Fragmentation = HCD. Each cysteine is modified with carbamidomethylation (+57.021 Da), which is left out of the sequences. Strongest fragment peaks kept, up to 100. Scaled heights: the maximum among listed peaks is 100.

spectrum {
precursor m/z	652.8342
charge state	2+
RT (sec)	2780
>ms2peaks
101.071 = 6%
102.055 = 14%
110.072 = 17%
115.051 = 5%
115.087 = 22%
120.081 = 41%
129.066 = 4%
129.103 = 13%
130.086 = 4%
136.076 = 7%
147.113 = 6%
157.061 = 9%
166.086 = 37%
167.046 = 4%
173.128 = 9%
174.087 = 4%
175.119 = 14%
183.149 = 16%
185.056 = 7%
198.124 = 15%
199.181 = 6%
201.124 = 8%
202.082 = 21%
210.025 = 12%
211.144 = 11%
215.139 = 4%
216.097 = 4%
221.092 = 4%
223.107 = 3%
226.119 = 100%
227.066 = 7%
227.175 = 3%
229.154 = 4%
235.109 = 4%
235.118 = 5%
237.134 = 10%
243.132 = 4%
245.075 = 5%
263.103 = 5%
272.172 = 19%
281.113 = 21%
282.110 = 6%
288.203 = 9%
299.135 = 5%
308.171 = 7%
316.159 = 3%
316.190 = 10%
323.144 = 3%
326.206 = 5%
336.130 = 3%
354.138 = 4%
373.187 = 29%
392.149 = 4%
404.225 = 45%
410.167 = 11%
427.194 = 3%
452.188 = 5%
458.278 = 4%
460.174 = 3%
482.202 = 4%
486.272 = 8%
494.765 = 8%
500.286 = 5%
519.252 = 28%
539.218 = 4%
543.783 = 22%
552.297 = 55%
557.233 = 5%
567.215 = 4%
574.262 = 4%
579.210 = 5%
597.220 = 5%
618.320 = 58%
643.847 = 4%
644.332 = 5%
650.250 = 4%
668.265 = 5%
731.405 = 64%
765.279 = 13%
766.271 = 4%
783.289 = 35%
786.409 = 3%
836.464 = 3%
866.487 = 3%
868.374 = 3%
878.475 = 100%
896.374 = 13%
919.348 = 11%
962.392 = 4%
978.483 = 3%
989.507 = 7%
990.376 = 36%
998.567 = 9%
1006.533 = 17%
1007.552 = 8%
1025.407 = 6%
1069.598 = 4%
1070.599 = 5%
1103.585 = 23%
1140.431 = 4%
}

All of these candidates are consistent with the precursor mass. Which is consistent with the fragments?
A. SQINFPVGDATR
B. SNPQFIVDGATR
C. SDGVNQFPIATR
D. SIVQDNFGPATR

SNPQFIVDGATR, labeled B. Tally of matched b and y ions: 5 for A, 14 for B, 1 for C and 2 for D.

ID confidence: confident, 99%
Peak annotations: [(226.119, "PQ internal"), (878.475, "y8"), (731.405, "y7"), (618.320, "y6"), (552.297, "y10++"), (404.225, "y4"), (120.081, "imm F"), (373.187, "PQF internal"), (519.252, "y5"), (1103.585, "y10"), (543.783, "y10-NH3++"), (202.082, "b2"), (1006.533, "y9"), (198.124, "PQ-CO internal"), (175.119, "y1"), (410.167, "b4-NH3"), (494.765, "y9-H2O++"), (486.272, "PQFI internal"), (989.507, "y9-NH3"), (185.056, "b2-NH3"), (282.110, "b3-NH3"), (101.071, "imm Q"), (299.135, "b3"), (557.233, "b5-NH3"), (574.262, "b5"), (174.087, "a2"), (129.066, "GA internal"), (786.409, "b7"), (427.194, "b4")]